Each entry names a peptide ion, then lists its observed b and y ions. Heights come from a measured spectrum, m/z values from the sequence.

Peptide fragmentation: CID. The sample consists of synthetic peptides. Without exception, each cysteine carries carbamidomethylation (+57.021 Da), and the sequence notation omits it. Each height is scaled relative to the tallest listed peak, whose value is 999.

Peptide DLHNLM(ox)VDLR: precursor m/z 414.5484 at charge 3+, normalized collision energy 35
picco 175.119 int. 23 y1, picco 183.592 int. 8 b3^2, picco 202.119 int. 13 y3^2, picco 229.118 int. 31 b2, picco 240.614 int. 4 b4^2, picco 251.653 int. 90 y4^2
picco 288.203 int. 409 y2, picco 297.156 int. 33 b5^2, picco 325.171 int. 393 y5^2, picco 366.177 int. 22 b3, picco 370.673 int. 691 b6^2, picco 381.713 int. 114 y6^2
picco 403.230 int. 650 y3, picco 420.208 int. 20 b7^2, picco 438.734 int. 10 y7^2, picco 477.721 int. 206 b8^2, picco 480.220 int. 70 b4, picco 502.298 int. 999 y4
picco 507.263 int. 203 y8^2, picco 534.263 int. 11 b9^2, picco 563.805 int. 12 y9^2, picco 593.304 int. 194 b5, picco 649.334 int. 64 y5, picco 740.340 int. 161 b6
picco 762.418 int. 1 y6, picco 839.408 int. 5 b7, picco 876.461 int. 1 y7, picco 954.435 int. 5 b8

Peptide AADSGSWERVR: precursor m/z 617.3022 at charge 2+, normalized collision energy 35
picco 175.119 int. 9 y1, picco 258.108 int. 12 b3, picco 274.187 int. 24 y2, picco 345.140 int. 13 b4, picco 373.209 int. 11 y5^2, picco 402.162 int. 5 b5
picco 416.725 int. 6 y6^2, picco 430.288 int. 79 y3, picco 445.236 int. 25 y7^2, picco 480.712 int. 18 b9^2, picco 488.752 int. 999 y8^2, picco 489.194 int. 999 b6
picco 530.246 int. 11 b10^2, picco 546.265 int. 87 y9^2, picco 675.273 int. 8 b7, picco 745.410 int. 10 y5, picco 804.316 int. 18 b8, picco 832.442 int. 8 y6
picco 889.464 int. 6 y7, picco 960.417 int. 32 b9, picco 976.496 int. 1 y8, picco 1059.485 int. 53 b10, picco 1091.523 int. 1 y9

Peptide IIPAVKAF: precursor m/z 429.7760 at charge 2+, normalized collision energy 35
picco 166.086 int. 2 y1, picco 227.175 int. 291 b2, picco 232.647 int. 1 y4^2, picco 237.123 int. 3 y2, picco 268.166 int. 1 y5^2, picco 311.718 int. 1 b6^2
picco 316.692 int. 999 y6^2, picco 324.228 int. 3 b3, picco 347.237 int. 2 b7^2, picco 365.218 int. 3 y3, picco 373.234 int. 6 y7^2, picco 395.265 int. 5 b4
picco 464.287 int. 6 y4, picco 494.334 int. 2 b5, picco 535.324 int. 6 y5, picco 622.429 int. 3 b6, picco 632.377 int. 639 y6, picco 693.466 int. 3 b7
picco 745.461 int. 2 y7

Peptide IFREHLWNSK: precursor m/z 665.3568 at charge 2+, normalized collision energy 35
picco 234.145 int. 77 y2, picco 261.160 int. 15 b2, picco 324.179 int. 6 y5^2, picco 342.185 int. 6 b5^2, picco 348.188 int. 161 y3, picco 398.727 int. 22 b6^2
picco 417.261 int. 103 b3, picco 457.230 int. 10 y7^2, picco 491.767 int. 168 b7^2, picco 534.267 int. 350 y4, picco 535.281 int. 145 y8^2, picco 546.303 int. 135 b4
picco 548.788 int. 276 b8^2, picco 592.304 int. 159 b9^2, picco 608.815 int. 185 y9^2, picco 647.351 int. 999 y5, picco 683.362 int. 278 b5, picco 784.410 int. 126 y6
picco 796.446 int. 568 b6, picco 913.453 int. 59 y7, picco 982.526 int. 374 b7, picco 1069.554 int. 32 y8, picco 1096.569 int. 195 b8, picco 1183.601 int. 64 b9
picco 1216.622 int. 6 y9

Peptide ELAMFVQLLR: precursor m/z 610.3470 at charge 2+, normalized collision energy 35
picco 175.119 int. 63 y1, picco 243.134 int. 69 b2, picco 288.203 int. 292 y2, picco 314.171 int. 142 b3, picco 314.711 int. 10 y5^2, picco 388.245 int. 27 y6^2
picco 401.287 int. 250 y3, picco 445.212 int. 101 b4, picco 453.765 int. 84 y7^2, picco 489.284 int. 82 y8^2, picco 529.346 int. 684 y4, picco 592.280 int. 195 b5
picco 628.414 int. 735 y5, picco 691.348 int. 138 b6, picco 775.482 int. 999 y6, picco 819.407 int. 57 b7, picco 906.523 int. 306 y7, picco 932.491 int. 189 b8
picco 977.560 int. 303 y8, picco 1045.575 int. 178 b9, picco 1090.644 int. 2 y9